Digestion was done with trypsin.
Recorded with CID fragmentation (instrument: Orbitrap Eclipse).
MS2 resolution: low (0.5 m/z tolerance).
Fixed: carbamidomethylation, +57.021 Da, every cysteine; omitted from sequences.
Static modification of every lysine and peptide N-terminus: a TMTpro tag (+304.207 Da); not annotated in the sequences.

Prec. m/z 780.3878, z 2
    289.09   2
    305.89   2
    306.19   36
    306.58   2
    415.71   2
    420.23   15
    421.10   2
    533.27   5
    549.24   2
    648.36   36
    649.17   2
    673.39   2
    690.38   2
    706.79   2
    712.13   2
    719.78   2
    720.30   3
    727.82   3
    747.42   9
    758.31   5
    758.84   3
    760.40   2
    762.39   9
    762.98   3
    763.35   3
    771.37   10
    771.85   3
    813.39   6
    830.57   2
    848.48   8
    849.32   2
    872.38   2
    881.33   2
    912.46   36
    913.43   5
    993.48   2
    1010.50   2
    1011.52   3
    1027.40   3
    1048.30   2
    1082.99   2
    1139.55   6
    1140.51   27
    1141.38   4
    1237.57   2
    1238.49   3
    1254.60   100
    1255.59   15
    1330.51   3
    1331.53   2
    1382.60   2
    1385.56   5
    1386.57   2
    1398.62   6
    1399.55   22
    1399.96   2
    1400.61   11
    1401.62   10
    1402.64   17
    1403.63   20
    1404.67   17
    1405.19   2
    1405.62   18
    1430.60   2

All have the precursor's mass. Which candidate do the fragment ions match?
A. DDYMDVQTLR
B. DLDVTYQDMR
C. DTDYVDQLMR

It's B: DLDVTYQDMR.

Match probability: 99%
Ions assigned:
mz,ion
289.09,y2-NH3
306.19,y2
420.23,b1
533.27,b2
549.24,y4
648.36,b3
649.17,b3 13C
747.42,b4
771.37,parent-H2O^2
813.39,y6
848.48,b5
849.32,b5 13C
912.46,y7
913.43,y7 13C
993.48,b6-H2O
1011.52,b6
1027.40,y8
1139.55,b7
1140.51,y9
1141.38,y9 13C
1237.57,b8-NH3
1254.60,b8
1255.59,b8 13C
1385.56,b9
1386.57,b9 13C